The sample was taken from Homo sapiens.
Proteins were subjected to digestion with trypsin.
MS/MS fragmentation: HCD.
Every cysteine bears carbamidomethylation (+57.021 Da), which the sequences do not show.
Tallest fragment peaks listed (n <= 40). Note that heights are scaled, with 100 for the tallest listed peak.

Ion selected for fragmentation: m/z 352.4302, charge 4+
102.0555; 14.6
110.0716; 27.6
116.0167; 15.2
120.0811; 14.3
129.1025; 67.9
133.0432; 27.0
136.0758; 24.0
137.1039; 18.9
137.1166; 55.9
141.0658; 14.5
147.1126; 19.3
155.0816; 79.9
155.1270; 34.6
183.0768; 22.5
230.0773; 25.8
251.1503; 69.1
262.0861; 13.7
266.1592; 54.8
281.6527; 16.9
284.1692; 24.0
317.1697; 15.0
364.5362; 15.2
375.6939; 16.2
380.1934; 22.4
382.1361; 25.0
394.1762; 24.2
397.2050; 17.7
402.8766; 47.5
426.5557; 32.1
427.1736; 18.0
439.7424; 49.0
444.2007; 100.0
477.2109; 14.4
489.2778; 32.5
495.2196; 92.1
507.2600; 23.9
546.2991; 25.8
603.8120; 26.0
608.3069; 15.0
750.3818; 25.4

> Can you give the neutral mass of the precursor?
In daltons, 1405.692, from (m/z − 1.00728) × 4.

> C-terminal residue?
It is lysine (K).

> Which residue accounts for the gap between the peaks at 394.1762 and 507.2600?
The gap is 113.0838, which matches leucine or isoleucine (L/I), residue mass 113.0841.

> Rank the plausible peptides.
EADNVKDKLCSK (99%)

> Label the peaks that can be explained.
  102.0555 a1
  129.1025 y1-H2O
  133.0432 imm(C(cam))
  147.1126 y1
  183.0768 b2-H2O
  364.5362 y9³⁺
  375.6939 y6²⁺
  394.1762 y3
  402.8766 y10³⁺
  426.5557 y11³⁺
  439.7424 y7²⁺
  489.2778 y8²⁺
  507.2600 y4
  546.2991 y9²⁺
  603.8120 y10²⁺
  750.3818 y6